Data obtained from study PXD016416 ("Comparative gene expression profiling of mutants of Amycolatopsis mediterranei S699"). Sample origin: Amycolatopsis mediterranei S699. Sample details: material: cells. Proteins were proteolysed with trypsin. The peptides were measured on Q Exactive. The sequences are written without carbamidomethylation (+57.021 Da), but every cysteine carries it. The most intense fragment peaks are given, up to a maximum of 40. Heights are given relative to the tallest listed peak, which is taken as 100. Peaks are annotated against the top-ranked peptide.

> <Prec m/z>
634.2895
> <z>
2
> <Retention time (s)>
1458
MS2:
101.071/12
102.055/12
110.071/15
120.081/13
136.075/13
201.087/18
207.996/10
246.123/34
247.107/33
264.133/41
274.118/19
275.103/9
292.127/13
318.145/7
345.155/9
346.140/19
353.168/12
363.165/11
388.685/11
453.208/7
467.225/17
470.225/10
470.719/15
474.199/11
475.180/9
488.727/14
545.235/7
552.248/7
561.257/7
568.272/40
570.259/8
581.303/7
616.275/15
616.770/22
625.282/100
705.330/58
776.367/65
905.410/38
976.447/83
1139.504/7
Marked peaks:
| m/z | ion |
|---|---|
| 101.071 | a1 |
| 102.055 | imm. E |
| 110.071 | imm. H |
| 136.075 | imm. Y |
| 201.087 | int AE |
| 264.133 | a2 |
| 274.118 | b2-18 |
| 275.103 | b2-17 |
| 292.127 | b2 |
| 345.155 | b3-18 |
| 346.140 | b3-17 |
| 353.168 | y5^2 |
| 363.165 | b3 |
| 388.685 | y6^2 |
| 453.208 | y7^2 |
| 467.225 | y3 |
| 470.225 | b8-18^2 |
| 470.719 | b8-17^2 |
| 474.199 | b4-18 |
| 475.180 | b4-17 |
| 488.727 | y8^2 |
| 545.235 | b5-18 |
| 552.248 | b9-17^2 |
| 561.257 | y9-18^2 |
| 568.272 | y4 |
| 570.259 | y9^2 |
| 625.282 | prec-18^2 |
| 705.330 | y5 |
| 776.367 | y6 |
| 905.410 | y7 |
| 976.447 | y8 |
| 1139.504 | y9 |
Leading candidate: QYAEAHTRYE (prob. 0.99)
Modified residues: none
Formula: C55H78N16O19
Intensity explained: 84%
Cleavages seen: 7 of 9
Protein's organism: Amycolatopsis mediterranei
Measured neutral mass: 1266.564 Da
Specificity: one end was not made by the enzyme